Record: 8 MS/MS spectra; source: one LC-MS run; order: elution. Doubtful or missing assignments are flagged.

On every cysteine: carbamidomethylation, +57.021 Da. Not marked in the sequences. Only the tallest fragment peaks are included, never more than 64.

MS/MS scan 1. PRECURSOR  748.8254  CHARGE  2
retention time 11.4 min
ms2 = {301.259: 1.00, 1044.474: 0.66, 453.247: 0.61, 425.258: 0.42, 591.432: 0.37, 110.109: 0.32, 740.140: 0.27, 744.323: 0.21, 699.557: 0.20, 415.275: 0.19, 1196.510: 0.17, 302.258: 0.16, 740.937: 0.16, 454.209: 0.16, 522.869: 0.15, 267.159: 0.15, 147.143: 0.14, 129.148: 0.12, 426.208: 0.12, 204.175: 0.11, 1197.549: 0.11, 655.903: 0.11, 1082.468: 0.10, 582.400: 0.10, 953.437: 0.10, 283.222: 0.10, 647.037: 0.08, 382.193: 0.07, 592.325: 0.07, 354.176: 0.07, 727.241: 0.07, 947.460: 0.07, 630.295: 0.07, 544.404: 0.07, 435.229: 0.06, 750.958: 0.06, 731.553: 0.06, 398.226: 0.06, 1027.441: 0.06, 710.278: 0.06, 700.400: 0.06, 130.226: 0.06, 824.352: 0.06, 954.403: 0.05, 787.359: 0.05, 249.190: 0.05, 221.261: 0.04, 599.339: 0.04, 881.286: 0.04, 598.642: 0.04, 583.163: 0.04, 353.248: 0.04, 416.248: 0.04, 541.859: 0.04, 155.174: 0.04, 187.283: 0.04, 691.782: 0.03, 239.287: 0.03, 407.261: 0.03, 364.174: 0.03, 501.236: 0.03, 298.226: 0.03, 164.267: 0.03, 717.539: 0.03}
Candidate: VSEHPCNEENPGK - tentative
Explained peaks: 787.359 (y7)

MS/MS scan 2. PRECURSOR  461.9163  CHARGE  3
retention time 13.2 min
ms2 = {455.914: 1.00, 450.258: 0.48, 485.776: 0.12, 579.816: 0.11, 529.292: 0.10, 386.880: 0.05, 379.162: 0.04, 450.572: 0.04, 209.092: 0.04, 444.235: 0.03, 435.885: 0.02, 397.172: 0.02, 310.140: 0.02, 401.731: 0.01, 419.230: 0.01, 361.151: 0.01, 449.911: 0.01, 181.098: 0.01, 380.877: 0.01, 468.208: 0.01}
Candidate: QPTSAPGQNKISR - good
Elemental formula: C57H98N20O20
Precursor error: +0.3 ppm
Explained intensity: 92%
Explained peaks: 401.731 (y7^2), 450.258 (y8^2), 485.776 (y9^2), 529.292 (y10^2), 579.816 (y11^2), 386.880 (y11^3), 419.230 (y12^3), 209.092 (b2-NH3), 310.140 (b3-NH3), 397.172 (b4-NH3), 468.208 (b5-NH3), 455.914 (prec-H2O^3)

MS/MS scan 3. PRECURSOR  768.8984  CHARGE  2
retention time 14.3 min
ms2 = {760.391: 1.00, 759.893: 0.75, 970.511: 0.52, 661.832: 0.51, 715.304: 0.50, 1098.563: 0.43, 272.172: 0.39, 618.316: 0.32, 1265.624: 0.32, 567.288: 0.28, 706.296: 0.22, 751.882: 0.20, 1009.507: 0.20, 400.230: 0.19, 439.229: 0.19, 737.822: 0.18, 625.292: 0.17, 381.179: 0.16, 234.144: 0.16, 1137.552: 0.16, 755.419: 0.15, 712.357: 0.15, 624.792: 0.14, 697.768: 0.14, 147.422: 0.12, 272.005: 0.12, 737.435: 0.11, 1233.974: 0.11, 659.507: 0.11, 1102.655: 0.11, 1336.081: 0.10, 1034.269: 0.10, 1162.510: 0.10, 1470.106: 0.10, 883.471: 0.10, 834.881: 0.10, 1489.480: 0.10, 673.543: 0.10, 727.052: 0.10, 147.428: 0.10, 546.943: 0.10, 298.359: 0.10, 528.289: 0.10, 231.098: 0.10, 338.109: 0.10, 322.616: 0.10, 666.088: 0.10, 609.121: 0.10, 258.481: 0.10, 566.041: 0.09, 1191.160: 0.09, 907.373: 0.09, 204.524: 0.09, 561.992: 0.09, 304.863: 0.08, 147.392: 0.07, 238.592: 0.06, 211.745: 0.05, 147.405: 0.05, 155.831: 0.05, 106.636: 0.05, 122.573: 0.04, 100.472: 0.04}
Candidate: LTSHQSQNLQQPR - firm
Elemental formula: C63H105N23O22
Precursor error: +1.2 ppm
Explained intensity: 51%
Explained peaks: 272.172 (y2), 400.230 (y3), 528.289 (y4), 755.419 (y6), 883.471 (y7), 970.511 (y8), 1098.563 (y9), 618.316 (y10^2), 661.832 (y11^2), 712.357 (y12^2), 439.229 (b4), 567.288 (b5), 1009.507 (b9), 1265.624 (b11), 759.893 (prec-H2O^2), 760.391 (prec-NH3^2)

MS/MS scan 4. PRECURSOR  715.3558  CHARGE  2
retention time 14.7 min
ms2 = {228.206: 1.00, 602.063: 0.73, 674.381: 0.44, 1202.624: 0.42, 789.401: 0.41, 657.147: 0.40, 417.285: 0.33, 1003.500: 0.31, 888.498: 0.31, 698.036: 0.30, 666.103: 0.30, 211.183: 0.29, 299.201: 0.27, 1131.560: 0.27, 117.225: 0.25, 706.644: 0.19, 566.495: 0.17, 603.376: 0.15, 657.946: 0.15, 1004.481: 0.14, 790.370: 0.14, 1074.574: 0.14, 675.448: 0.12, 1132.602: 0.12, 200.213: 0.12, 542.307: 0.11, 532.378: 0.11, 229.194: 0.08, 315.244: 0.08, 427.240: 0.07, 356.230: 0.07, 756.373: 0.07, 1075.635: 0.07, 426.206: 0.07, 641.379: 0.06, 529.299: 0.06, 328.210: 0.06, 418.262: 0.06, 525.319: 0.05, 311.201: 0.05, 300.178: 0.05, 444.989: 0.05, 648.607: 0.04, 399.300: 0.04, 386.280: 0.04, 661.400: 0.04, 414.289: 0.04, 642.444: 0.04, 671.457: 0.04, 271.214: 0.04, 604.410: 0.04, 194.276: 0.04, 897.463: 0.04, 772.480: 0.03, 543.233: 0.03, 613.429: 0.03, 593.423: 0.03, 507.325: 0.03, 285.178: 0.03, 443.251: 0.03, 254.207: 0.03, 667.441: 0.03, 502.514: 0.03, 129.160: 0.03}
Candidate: VQAGADVDAADNRK - tentative
Explained peaks: 1003.500 (y9), 1131.560 (y11)

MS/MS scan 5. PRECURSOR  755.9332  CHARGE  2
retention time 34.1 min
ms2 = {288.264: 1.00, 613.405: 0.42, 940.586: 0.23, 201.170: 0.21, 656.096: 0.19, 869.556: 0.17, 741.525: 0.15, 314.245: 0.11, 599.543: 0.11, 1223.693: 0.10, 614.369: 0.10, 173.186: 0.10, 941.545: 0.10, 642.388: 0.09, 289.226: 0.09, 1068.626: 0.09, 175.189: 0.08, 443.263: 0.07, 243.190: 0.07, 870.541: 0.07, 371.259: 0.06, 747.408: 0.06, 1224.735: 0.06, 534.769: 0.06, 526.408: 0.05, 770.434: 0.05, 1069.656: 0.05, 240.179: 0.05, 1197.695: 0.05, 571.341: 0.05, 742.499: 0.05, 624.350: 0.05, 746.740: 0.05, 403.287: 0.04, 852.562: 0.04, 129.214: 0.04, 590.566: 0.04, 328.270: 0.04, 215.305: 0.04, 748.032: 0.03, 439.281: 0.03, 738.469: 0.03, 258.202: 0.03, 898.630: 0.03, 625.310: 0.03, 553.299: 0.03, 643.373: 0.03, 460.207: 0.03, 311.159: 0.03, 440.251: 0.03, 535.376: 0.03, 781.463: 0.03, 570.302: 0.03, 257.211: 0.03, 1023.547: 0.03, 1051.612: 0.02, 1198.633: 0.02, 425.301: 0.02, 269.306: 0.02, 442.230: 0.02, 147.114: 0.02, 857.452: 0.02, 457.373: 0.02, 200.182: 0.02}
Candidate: SLLEQAQKPIDIR - tentative
Explained peaks: 1068.626 (y9), 553.299 (b5-H2O), 625.310 (b6-NH3), 747.408 (prec-NH3^2)

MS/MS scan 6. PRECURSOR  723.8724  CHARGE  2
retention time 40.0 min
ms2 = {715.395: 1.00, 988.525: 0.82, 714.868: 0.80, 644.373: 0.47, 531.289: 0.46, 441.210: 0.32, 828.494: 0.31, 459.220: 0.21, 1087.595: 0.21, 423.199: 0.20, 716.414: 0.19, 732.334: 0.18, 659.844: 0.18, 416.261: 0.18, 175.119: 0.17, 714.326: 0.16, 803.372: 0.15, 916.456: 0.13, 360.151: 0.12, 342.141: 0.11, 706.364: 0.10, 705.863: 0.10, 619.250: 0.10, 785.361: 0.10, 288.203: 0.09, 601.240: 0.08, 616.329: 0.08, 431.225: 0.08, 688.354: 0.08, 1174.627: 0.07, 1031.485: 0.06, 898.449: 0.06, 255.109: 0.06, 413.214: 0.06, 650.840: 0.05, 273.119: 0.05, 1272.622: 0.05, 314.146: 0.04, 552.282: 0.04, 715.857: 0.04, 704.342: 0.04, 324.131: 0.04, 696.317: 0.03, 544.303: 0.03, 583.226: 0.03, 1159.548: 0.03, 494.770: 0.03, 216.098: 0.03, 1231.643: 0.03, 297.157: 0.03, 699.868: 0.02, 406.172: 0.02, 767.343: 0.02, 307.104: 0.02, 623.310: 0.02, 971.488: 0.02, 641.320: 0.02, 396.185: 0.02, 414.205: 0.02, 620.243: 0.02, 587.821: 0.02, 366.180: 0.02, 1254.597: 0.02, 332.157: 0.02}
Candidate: AGSGSVCLALDQLR - firm
Elemental formula: C59H103N19O21S
Precursor error: +0.4 ppm
Explained intensity: 74%
Explained peaks: 175.119 (y1), 288.203 (y2), 416.261 (y3), 531.289 (y4), 644.373 (y5), 828.494 (y7), 988.525 (y8), 494.770 (y8^2), 1087.595 (y9), 544.303 (y9^2), 1174.627 (y10), 587.821 (y10^2), 1231.643 (y11), 616.329 (y11^2), 659.844 (y12^2), 688.354 (y13^2), 216.098 (b3), 273.119 (b4), 360.151 (b5), 459.220 (b6), 619.250 (b7), 732.334 (b8), 803.372 (b9), 916.456 (b10), 1031.485 (b11), 1159.548 (b12), 1272.622 (b13), 650.840 (y12-H2O^2), 255.109 (b4-H2O), 342.141 (b5-H2O), 441.210 (b6-H2O), 601.240 (b7-H2O), 714.326 (b8-H2O), 785.361 (b9-H2O), 898.449 (b10-H2O), 332.157 (a5), 431.225 (a6), 704.342 (a8), 714.868 (prec-H2O^2)

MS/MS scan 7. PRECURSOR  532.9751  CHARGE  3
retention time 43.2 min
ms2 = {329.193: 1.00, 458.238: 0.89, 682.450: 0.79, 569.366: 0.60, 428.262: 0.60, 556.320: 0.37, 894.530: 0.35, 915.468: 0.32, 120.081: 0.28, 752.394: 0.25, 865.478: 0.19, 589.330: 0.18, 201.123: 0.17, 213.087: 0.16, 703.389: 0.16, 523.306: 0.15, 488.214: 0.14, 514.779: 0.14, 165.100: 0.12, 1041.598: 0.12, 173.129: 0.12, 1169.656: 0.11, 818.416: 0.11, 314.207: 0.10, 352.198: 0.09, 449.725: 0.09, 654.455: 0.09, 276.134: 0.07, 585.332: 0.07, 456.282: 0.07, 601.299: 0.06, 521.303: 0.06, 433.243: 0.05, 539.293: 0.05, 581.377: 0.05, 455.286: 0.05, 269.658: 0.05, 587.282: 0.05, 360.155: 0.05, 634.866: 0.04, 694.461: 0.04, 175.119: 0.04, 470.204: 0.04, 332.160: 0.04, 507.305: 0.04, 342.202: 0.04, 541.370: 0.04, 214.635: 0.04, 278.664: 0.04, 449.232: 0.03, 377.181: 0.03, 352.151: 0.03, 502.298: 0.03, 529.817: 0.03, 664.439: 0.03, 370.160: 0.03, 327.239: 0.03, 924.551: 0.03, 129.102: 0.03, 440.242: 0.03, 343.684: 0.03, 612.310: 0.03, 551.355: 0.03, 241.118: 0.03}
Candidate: KVVEILPDFQVPGR - firm
Elemental formula: C74H121N19O20
Precursor error: -0.0 ppm
Explained intensity: 80%
Explained peaks: 175.119 (y1), 329.193 (y3), 165.100 (y3^2), 428.262 (y4), 214.635 (y4^2), 556.320 (y5), 278.664 (y5^2), 703.389 (y6), 352.198 (y6^2), 818.416 (y7), 915.468 (y8), 458.238 (y8^2), 514.779 (y9^2), 327.239 (b3), 456.282 (b4), 569.366 (b5), 682.450 (b6), 894.530 (b8), 1041.598 (b9), 521.303 (b9^2), 1169.656 (b10), 585.332 (b10^2), 634.866 (b11^2), 539.293 (y5-NH3), 343.684 (y6-NH3^2), 449.232 (y8-H2O^2), 449.725 (y8-NH3^2), 551.355 (b5-H2O), 664.439 (b6-H2O), 541.370 (a5), 654.455 (a6), 213.087 (int(PD)), 276.134 (int(FQ)), 342.202 (int(VEI)), 360.155 (int(PDF)), 455.286 (int(VEIL)), 488.214 (int(PDFQ)), 587.282 (int(PDFQV)), 120.081 (immonium F)

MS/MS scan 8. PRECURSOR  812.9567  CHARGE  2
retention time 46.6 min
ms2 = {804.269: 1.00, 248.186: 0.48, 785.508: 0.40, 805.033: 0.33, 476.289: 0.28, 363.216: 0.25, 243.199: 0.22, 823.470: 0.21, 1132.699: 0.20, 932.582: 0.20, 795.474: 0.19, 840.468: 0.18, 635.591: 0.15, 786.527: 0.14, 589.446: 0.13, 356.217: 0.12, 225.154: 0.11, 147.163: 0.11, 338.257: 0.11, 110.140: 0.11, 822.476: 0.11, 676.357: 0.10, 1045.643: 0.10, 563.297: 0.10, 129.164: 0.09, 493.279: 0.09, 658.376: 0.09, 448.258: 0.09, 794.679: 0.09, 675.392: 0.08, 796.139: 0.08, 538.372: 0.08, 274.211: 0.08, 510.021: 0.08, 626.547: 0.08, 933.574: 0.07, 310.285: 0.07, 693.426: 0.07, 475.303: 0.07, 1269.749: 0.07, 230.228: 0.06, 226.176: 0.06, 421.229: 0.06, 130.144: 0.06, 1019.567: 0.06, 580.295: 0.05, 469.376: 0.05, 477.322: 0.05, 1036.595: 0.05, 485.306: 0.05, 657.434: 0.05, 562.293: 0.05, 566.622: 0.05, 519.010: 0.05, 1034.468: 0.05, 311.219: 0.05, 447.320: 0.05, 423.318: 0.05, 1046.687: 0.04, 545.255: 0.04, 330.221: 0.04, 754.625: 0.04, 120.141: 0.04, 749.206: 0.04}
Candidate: QNIHSLFPVLIDTK - tentative
Explained peaks: 1045.643 (y9), 580.295 (b5)

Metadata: The sample: run type: standard. Dissociation method: HCD. Source: synthetic peptides.